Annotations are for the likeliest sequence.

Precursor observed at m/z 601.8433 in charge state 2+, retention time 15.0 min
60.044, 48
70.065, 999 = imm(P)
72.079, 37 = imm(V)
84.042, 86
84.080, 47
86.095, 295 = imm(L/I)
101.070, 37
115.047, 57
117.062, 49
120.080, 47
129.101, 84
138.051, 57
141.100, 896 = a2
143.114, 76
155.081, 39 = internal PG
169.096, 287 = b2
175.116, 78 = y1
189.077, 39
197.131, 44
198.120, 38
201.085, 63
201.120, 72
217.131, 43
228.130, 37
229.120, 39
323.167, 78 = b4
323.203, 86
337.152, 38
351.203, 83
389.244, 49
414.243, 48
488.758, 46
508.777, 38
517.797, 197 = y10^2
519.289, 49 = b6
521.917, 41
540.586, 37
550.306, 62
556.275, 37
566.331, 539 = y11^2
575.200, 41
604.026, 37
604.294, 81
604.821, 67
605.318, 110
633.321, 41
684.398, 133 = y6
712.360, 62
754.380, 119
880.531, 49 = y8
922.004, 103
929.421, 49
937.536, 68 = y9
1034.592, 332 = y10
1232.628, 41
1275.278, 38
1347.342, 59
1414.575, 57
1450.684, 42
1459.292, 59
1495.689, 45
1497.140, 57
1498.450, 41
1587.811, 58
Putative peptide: APPGPVPEGLIR (confidence 0.99)
Modifications: none
Chemical formula: C55H91N15O15
Monoisotopic mass: 1201.6819 Da
Cleavages seen: 6 of 11
Cleavage: one end was not made by the enzyme

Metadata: Species of origin: Sus scrofa domesticus. Conditions of this sample: strain: Large White x Landrace crossbred sows; time: day 6 after onset of estrus or insemination; method: Agilent 6550 Q-TOF, reversed-phase C18, positive ESI, auto MS/MS. The protein sample was treated with trypsin for digestion. Fragmentation type: CID.